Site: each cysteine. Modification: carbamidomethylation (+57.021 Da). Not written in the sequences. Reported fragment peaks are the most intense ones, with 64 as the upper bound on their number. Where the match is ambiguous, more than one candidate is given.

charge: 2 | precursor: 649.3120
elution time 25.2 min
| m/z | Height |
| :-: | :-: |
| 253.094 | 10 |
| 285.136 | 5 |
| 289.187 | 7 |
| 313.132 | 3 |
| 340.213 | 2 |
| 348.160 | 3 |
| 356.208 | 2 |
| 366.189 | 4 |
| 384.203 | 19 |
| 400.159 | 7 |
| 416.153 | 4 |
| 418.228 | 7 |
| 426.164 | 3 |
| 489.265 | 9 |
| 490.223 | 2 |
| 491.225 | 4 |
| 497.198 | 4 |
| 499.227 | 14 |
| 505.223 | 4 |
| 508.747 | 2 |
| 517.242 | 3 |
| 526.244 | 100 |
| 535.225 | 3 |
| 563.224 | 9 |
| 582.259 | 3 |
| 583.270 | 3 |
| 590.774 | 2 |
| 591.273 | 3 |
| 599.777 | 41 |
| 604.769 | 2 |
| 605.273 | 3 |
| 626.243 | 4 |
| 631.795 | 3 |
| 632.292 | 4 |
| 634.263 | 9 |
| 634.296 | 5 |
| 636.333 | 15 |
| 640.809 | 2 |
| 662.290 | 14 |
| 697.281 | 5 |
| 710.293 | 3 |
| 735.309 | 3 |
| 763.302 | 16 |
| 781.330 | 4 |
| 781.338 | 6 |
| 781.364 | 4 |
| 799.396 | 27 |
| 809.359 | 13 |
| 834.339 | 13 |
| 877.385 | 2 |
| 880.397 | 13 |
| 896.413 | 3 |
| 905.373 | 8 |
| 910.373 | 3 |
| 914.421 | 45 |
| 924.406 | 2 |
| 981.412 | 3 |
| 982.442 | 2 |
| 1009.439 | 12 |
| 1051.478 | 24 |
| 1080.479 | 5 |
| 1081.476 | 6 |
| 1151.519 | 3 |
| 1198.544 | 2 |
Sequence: VFHDYFAEAAK
Conf.: 99%
Explained intensity: 78%
Bond coverage: 10 of 10
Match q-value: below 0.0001
Residues whose order the peaks leave open: none
Ions assigned:
| m/z | ion |
|---|---|
| 526.24 | y9++ |
| 914.42 | y8 |
| 599.78 | y10++ |
| 799.40 | y7 |
| 1051.48 | y9 |
| 384.20 | b3 |
| 636.33 | y6 |
| 499.23 | b4 |
| 662.29 | b5 |
| 880.40 | b7 |
| 809.36 | b6 |
| 1009.44 | b8 |
| 253.09 | internal HD |
| 489.27 | y5 |
| 563.22 | internal FHDY |
| 418.23 | y4 |
| 289.19 | y3 |
| 400.16 | internal FHD |
| 1081.48 | b9 M+1 |
| 285.14 | internal FH |
| 1080.48 | b9 |
| 634.30 | a5 |
| 416.15 | internal HDY |
| 497.20 | internal DYFA |
| 366.19 | b3-H2O |
| 505.22 | b8++ |
| 781.36 | a6 |
| 517.24 | y9-H2O++ |
| 591.27 | y10-H2O++ M+1 |
| 426.16 | internal DYF |
| 896.41 | y8-H2O |
| 1151.52 | b10 |
| 590.77 | y10-H2O++ |
| 1198.54 | y10 |
| 356.21 | a3 |

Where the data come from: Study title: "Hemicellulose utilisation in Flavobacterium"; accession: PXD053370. The sample is from Flavobacterium sp. F52. Conditions of this sample: strain: DSM2064 (UW101); material: whole cells; medium: minimal A medium with glucose. Digestion was done with trypsin. Data acquired on Orbitrap Fusion.